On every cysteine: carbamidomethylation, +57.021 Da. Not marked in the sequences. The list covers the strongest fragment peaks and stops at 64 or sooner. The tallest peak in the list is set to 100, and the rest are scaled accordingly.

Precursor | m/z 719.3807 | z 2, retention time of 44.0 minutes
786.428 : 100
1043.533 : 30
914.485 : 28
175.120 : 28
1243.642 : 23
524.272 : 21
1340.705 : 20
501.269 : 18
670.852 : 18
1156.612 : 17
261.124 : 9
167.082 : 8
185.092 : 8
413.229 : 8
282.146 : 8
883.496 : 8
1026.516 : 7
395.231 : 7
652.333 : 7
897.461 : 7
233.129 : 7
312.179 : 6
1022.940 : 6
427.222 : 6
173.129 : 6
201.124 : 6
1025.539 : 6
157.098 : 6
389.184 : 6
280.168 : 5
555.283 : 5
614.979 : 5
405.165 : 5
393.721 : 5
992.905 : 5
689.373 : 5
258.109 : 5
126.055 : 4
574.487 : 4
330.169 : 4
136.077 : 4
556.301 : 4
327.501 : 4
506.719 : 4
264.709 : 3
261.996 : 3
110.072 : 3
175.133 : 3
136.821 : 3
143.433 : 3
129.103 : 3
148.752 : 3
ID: PPSLEQPYLTHR (confidence 99%)
PTMs: none
Formula: C65H100N18O19
Calculated mass: 1436.7412 Da
Precursor error: +3.9 ppm
Explained intensity: 82%
Bonds covered: 10 of 11
Species: Homo sapiens
Neutral mass: 1436.747 Da
Order not fixed by the main ion series: Y8-L9
Interpreted peaks:
* 175.120 = y1
* 312.179 = y2
* 413.229 = y3
* 689.373 = y5
* 786.428 = y6
* 393.721 = y6++
* 914.485 = y7
* 1043.533 = y8
* 1156.612 = y9
* 1243.642 = y10
* 1340.705 = y11
* 670.852 = y11++
* 282.146 = b3
* 395.231 = b4
* 524.272 = b5
* 652.333 = b6
* 1025.539 = b9
* 897.461 = y7-NH3
* 1026.516 = y8-NH3
* 157.098 = internal PS-CO
* 167.082 = internal PS-H2O
* 173.129 = internal SL-CO
* 185.092 = internal PS
* 201.124 = internal SL
* 233.129 = internal PY-CO
* 258.109 = internal EQ
* 261.124 = internal PY
* 330.169 = internal SLE
* 389.184 = internal QPY
* 427.222 = internal PSLE
* 555.283 = internal PSLEQ
* 110.072 = Imm-H
* 136.077 = Imm-Y

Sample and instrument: Organism(s): Homo sapiens. Fragmentation was done with HCD.